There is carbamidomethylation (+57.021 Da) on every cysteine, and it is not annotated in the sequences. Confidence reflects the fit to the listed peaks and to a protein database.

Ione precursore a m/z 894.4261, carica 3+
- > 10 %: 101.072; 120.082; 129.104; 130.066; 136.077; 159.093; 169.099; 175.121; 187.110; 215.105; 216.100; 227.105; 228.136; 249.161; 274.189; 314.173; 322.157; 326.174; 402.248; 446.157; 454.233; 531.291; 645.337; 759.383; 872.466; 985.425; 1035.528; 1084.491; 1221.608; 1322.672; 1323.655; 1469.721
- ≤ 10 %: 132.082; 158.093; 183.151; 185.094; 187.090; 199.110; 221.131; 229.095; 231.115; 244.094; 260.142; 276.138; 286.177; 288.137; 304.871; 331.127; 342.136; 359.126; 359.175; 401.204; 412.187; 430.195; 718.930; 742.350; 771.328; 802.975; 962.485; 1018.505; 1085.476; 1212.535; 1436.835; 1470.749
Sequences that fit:
1) VDVSQDDPEVQFTWYINNEQVR (almost certain, 99%)
Matched intensity: 82%
Backbone bonds with an ion: 16 of 21
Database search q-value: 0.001
Measured neutral mass: 2680.256 Da
Residues whose order the peaks leave open: V1-D2, Q5-E9
Marked peaks:
m/z 101.072: immonium Q
m/z 120.082: immonium F
m/z 136.077: immonium Y
m/z 158.093: y1-NH3
m/z 159.093: immonium W
m/z 175.121: y1
m/z 187.110: a2
m/z 199.110: int. PE-CO
m/z 215.105: b2
m/z 216.100: int. SQ
m/z 227.105: int. PE
m/z 228.136: int. VQ
m/z 229.095: int. NN
m/z 244.094: int. QD
m/z 260.142: int. TW-CO
m/z 274.189: y2
m/z 276.138: int. QF
m/z 286.177: a3
m/z 288.137: int. TW
m/z 314.173: b3
m/z 326.174: int. PEV
m/z 331.127: int. SQD
m/z 401.204: b4
m/z 402.248: y3
m/z 430.195: int. DVSQ
m/z 446.157: int. SQDD
m/z 454.233: int. PEVQ
m/z 531.291: y4
m/z 645.337: y5
m/z 742.350: y6-NH3
m/z 759.383: y6
m/z 872.466: y7
m/z 985.425: b9
m/z 1018.505: y8-NH3
m/z 1035.528: y8
m/z 1084.491: b10
m/z 1212.535: b11
m/z 1221.608: y9
m/z 1322.672: y10
m/z 1469.721: y11

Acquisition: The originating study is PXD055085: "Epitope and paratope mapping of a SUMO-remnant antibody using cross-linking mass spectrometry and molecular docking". Material from Oryctolagus sp. 'Rabbit_OD' was analysed. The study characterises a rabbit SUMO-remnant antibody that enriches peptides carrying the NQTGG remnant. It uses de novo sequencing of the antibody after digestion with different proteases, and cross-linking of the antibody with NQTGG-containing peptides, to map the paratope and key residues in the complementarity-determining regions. Sample details: material: purified SUMO-remnant antibody; treatment: cross-linked with NQTGG peptide (DSS). Proteolysis was carried out with trypsin.